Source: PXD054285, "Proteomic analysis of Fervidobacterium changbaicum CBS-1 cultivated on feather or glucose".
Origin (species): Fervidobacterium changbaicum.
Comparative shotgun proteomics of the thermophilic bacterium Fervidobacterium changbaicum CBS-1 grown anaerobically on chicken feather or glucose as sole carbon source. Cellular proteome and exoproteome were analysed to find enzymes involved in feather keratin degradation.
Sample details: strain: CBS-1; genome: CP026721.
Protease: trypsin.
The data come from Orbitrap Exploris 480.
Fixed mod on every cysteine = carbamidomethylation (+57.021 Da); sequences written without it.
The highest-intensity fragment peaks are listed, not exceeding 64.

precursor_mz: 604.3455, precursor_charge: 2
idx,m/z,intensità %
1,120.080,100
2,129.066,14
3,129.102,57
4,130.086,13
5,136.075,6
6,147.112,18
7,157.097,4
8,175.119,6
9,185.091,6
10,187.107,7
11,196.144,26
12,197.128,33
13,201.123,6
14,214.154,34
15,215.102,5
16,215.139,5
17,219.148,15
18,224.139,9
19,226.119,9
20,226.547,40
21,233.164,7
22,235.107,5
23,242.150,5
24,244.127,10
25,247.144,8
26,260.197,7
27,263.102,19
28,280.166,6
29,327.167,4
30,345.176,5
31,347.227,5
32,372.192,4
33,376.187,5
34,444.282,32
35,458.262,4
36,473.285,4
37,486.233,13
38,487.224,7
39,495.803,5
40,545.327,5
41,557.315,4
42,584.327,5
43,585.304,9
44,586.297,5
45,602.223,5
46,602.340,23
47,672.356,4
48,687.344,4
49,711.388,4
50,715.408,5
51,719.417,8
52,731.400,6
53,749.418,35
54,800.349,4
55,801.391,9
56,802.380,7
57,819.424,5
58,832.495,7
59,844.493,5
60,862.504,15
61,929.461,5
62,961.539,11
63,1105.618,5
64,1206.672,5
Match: FVEIGQVFLR, very likely
Calculated mass: 1206.6761 Da; Mass error: +0.3 ppm; Explained intensity: 21%; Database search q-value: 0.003; From protein: MFS transporter (CBS1_09115, A0ABX5QUU6); Protein positions: 403-412; Species: Fervidobacterium changbaicum; Measured neutral mass: 1206.676 Da
Annotation: immonium F (120.08), y1 (175.12), a2 (219.15), b2 (247.14), b3 (376.19), y6 (719.42), y7 (832.50), y8 (961.54)
Apparently also in the isolation window: QIFDVTDKLFGTPSIK (3+), giving y1 (147.11), b2 (242.15), y2 (260.20), y3 (347.23), y4 (444.28), y5 (545.33), y7 (749.42), y8 (862.50), y10 (1105.62), y11 (1206.67)